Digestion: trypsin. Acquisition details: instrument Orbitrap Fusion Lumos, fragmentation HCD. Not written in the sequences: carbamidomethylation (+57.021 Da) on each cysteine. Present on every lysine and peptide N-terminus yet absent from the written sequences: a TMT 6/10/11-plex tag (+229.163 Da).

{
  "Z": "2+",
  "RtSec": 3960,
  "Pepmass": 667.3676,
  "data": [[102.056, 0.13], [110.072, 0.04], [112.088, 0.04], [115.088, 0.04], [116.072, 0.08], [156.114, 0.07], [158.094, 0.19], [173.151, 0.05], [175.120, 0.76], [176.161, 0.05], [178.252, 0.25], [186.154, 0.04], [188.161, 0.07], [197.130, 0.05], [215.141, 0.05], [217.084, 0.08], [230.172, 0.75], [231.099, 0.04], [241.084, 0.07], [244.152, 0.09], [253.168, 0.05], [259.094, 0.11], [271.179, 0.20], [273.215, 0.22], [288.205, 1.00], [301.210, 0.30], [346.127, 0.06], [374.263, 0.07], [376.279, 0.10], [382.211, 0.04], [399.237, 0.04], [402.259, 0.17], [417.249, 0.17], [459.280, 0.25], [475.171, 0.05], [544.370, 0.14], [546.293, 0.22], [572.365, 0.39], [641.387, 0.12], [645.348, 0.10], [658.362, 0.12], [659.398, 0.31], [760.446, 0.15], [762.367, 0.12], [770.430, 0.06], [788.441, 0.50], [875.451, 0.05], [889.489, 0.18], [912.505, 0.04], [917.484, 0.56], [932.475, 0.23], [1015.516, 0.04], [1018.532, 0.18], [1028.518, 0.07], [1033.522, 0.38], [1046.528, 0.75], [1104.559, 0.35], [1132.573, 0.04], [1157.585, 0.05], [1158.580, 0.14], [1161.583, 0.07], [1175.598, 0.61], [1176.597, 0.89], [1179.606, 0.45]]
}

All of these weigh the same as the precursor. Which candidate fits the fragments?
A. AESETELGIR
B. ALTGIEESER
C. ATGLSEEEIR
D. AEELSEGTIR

C, which is ATGLSEEEIR.

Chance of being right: 99%
Peak identities:
  288.205 y2
  175.120 y1
  1046.528 b8
  230.172 tag ion
  917.484 b7
  788.441 b6
  572.365 b4
  1033.522 y9
  659.398 b5
  301.210 b1
  459.280 b3
  932.475 y8
  546.293 y4
  273.215 a1
  271.179 y2-NH3
  158.094 y1-NH3
  1018.532 a8
  889.489 a7
  402.259 b2
  417.249 y3
  760.446 a6
  544.370 a4
  102.056 imm(E)
  658.362 prec-H2O 2+
  641.387 b5-H2O
  762.367 y6
  259.094 int EE
  217.084 int SE
  1028.518 b8-H2O
  241.084 int EE-H2O
  374.263 a2
  346.127 int SEE
  770.430 b6-H2O
  875.451 y7
  475.171 int SEEE
  399.237 y3-H2O
  231.099 int EE-CO
  1015.516 y9-H2O
  112.088 imm(R-NH3)